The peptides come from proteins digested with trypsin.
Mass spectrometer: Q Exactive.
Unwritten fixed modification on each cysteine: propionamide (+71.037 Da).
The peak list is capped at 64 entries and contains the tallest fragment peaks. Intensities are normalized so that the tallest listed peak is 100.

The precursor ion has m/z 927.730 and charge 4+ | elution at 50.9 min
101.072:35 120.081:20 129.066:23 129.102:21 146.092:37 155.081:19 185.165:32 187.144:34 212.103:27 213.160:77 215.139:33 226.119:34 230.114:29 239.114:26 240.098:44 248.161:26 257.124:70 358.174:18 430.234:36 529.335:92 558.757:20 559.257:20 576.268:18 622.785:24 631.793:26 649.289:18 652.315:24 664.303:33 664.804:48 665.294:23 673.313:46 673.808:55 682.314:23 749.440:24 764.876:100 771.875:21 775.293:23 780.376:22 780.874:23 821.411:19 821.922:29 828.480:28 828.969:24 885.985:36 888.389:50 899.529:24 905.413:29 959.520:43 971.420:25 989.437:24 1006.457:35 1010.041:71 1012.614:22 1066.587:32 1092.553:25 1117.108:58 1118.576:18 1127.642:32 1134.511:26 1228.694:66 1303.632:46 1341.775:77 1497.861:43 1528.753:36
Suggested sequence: QQPGHEDITQQTLTLTFNSAGVLTDIQNKPALTK
Match confidence: 0.90
Not ruled out: -
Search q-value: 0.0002; Neutral mass: 3706.891 Da; Stretches of unproven order: P3-I8, L13-N18, S19-A20, G21-V22, Q27-K29, P30-L32, T33-K34
Fragment annotation: 101.072 a1 | 120.081 F immonium | 129.066 int. AG | 129.102 y1-H2O | 155.081 int. PG | 185.165 int. VL-CO | 187.144 int. IT-CO | 212.103 int. TQ-H2O | 213.160 int. VL | 215.139 int. IT | 226.119 int. QP | 230.114 int. TQ | 239.114 b2-H2O | 240.098 b2-NH3 | 248.161 y2 | 257.124 b2 | 358.174 int. TQQ | 529.335 y5 | 558.757 b10-H2O(2+) | 559.257 b10-NH3(2+) | 622.785 b11-H2O(2+) | 631.793 b11(2+) | 673.313 b12-H2O(2+) | 673.808 b12-NH3(2+) | 682.314 b12(2+) | 749.440 y14(2+) | 775.293 b7-NH3 | 780.376 b14-H2O(2+) | 780.874 b14-NH3(2+) | 828.480 y16(2+) | 888.389 b8-NH3 | 899.529 y8 | 905.413 b8 | 989.437 b9-NH3 | 1006.457 b9 | 1012.614 y9 | 1127.642 y10 | 1134.511 b10 | 1228.694 y11 | 1341.775 y12 | 1497.861 y14